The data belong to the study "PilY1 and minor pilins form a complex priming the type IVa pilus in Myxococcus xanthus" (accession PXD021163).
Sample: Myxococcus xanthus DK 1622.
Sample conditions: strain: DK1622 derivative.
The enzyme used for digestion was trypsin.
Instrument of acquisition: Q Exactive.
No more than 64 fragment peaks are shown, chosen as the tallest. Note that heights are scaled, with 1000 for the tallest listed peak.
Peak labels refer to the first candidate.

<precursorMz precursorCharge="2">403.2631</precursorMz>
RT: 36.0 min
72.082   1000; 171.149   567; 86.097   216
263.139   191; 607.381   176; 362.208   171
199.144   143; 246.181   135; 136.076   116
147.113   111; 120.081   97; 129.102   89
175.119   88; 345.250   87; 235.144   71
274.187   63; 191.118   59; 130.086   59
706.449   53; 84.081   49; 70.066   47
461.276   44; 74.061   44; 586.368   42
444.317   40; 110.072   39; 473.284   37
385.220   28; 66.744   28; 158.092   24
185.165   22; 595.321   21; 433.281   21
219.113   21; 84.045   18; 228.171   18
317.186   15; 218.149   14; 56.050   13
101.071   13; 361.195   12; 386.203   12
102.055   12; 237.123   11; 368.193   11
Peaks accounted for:
  72.082 imm. V
  84.081 imm. K-NH3
  129.102 y1-H2O
  130.086 y1-NH3
  136.076 imm. Y
  147.113 y1
  171.149 a2
  199.144 b2
  228.171 y2-H2O
  235.144 internal-VY-CO
  246.181 y2
  263.139 internal-VY
  345.250 y3
  362.208 b3
  433.281 a4
  444.317 y4
  461.276 b4
  607.381 y5
  706.449 y6
Candidate: VVYVVVK (99%)
Protein: Uncharacterized protein (MXAN_4912, Q1D2Q4); Residues: 433-439; Species: Myxococcus xanthus; Observed mass: 804.512 Da; Order not shown by the fragments: none